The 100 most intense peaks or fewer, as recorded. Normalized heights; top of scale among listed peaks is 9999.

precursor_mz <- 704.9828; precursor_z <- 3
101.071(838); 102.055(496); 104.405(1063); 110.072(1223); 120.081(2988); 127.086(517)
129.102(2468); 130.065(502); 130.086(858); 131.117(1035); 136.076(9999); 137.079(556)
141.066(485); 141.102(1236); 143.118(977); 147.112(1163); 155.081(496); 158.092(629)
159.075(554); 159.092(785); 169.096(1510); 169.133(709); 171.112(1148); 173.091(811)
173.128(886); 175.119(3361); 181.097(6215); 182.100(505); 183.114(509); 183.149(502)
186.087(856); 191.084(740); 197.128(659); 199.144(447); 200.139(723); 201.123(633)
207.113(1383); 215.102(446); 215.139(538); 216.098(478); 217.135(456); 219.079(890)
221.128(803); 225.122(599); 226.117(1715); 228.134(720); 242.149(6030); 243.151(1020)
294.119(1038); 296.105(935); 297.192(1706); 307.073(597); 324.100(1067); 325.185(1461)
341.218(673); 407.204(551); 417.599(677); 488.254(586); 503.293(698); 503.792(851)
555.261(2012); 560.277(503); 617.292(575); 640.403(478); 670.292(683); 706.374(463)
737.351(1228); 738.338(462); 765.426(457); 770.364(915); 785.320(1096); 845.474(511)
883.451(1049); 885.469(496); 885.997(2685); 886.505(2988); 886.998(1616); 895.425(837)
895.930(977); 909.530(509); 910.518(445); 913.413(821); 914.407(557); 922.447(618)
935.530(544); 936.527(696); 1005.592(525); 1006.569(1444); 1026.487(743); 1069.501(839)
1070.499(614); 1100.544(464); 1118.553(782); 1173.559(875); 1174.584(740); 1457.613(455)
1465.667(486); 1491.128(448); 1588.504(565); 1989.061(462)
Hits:
1. YC[Carbamidomethyl]PAGVYEFIKDDHGADR | very strong
Mods: carbamidomethylation on C2
Formula: C93H133N25O30S
Calculated mass: 2111.9371 Da
Precursor mass error: -5.0 ppm
Explained intensity: 37%
Cleavages seen: 10 of 17
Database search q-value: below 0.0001
Stretches of unproven order: Y1-C2, P3-V6, Y7-E8, H14-G15, A16-D17
Peak identities: imm E = 102.055, imm H = 110.072, imm F = 120.081, imm Y = 136.076, imm Y+i = 137.079, y1-NH3 = 158.092, y1 = 175.119, y3^2 = 181.097, internal PAG = 226.117, internal AGV = 228.134, a2 = 296.105, b2 = 324.100, internal PAGV = 325.185, y5 = 555.261, internal PAGVYE = 617.292, y6 = 670.292, y7 = 785.320, y16^2 = 895.425, y16^2+i = 895.930, y8 = 913.413, y9 = 1026.487, y10 = 1173.559, y12 = 1465.667

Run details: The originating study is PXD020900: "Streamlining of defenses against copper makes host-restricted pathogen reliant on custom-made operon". The sample is from Bordetella bronchiseptica. Conditions of this sample: material: cells; medium: Stainer-Scholte medium. Cleavage enzyme: trypsin. Instrument of acquisition: Q Exactive.